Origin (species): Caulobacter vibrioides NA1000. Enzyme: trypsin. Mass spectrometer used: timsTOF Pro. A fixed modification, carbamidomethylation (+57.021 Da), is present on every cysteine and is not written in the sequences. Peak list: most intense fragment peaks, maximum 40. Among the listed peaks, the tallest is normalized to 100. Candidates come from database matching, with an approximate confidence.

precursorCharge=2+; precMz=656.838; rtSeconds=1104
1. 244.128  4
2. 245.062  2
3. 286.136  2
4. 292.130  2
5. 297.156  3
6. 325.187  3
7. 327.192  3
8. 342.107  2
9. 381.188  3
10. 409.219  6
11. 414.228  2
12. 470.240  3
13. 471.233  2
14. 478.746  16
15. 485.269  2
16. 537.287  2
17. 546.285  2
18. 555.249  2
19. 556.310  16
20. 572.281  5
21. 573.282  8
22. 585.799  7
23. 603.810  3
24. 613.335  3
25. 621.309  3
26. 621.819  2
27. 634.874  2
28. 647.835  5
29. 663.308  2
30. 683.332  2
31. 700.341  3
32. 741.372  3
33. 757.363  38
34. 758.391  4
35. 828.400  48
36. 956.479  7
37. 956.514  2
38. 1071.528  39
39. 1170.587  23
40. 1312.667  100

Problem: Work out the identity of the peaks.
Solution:
ion	m/z
y3+	409.219
y4+	572.281
y5+	700.341
y6+	757.363
y7+	828.400
y8+	956.479
y8++	478.746
y9+	1071.528
y10+	1170.587
y10++	585.799
y11++	621.309
b5+	485.269
b6+	556.310
b7+	613.335
y4-NH3+	555.249
y8-NH3++	470.240
parent-H2O++	647.835
parent+	1312.667
int DK	244.128
int QY	292.130

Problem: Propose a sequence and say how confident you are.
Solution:
  AAVDKAGQYAYR | high, 99%

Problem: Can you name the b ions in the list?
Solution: b5, b6 and b7.

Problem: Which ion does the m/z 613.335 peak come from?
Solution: Ion b7+ is the peak at m/z 613.335: the first 7 residues (AAVDKAG), charge 1+.